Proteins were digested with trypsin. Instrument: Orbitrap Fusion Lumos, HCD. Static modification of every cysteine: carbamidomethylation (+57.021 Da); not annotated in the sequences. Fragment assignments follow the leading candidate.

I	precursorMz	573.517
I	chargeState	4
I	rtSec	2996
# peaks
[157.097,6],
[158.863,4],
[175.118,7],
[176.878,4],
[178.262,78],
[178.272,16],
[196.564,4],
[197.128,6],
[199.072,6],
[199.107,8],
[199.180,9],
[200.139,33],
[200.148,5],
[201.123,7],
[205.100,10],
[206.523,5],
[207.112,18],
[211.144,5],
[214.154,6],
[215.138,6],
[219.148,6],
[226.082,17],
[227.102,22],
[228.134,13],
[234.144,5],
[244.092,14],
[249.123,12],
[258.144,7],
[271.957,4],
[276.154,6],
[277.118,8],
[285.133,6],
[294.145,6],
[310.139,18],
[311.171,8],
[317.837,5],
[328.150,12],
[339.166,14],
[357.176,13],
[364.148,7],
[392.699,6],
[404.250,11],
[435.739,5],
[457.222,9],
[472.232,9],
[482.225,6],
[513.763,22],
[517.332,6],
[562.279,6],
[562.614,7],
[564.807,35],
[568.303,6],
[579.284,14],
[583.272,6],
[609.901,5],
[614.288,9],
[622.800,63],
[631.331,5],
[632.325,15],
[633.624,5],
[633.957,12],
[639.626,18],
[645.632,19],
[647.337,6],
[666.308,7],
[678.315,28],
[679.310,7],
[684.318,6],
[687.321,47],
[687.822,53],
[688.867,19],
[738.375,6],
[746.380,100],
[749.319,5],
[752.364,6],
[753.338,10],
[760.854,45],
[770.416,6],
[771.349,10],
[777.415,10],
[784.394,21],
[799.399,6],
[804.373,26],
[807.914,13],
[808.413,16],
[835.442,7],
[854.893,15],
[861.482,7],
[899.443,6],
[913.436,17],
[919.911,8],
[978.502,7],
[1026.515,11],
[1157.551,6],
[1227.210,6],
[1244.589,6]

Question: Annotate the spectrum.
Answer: 276.154 is y2, 404.250 is y3, 647.337 is y5, 784.394 is y6, 392.699 is y6 2+, 913.436 is y7, 457.222 is y7 2+, 1026.515 is y8, 513.763 is y8 2+, 1157.551 is y9, 579.284 is y9 2+, 1244.589 is y10, 622.800 is y10 2+, 687.321 is y11 2+, 760.854 is y12 2+, 804.373 is y13 2+, 854.893 is y14 2+, 645.632 is y16 3+, 244.092 is b2, 357.176 is b3, 583.272 is b5, 684.318 is b6, 771.349 is b7, 258.144 is y2-H2O, 614.288 is y10-NH3 2+, 678.315 is y11-H2O 2+, 226.082 is b2-H2O, 339.166 is b3-H2O, 666.308 is b6-H2O, 753.338 is b7-H2O, 310.139 is PET-H2O internal, 328.150 is PET internal, 364.148 is SFE internal, 687.822 is y11 2+ isotope

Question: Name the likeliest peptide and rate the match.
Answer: ENLPETSFESMIEHENKEK, probability 99%

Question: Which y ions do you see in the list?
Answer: y2, y3, y5, y6, y7, y8, y9, y10, y11, y12, y13, y14 and y16.

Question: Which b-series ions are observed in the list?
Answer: b2, b3, b5, b6 and b7.

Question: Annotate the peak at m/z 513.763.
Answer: Ion y8 2+ is the peak at m/z 513.763: the last 8 residues (IEHENKEK), charge 2+.

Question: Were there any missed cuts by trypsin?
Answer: missed=1; after K17.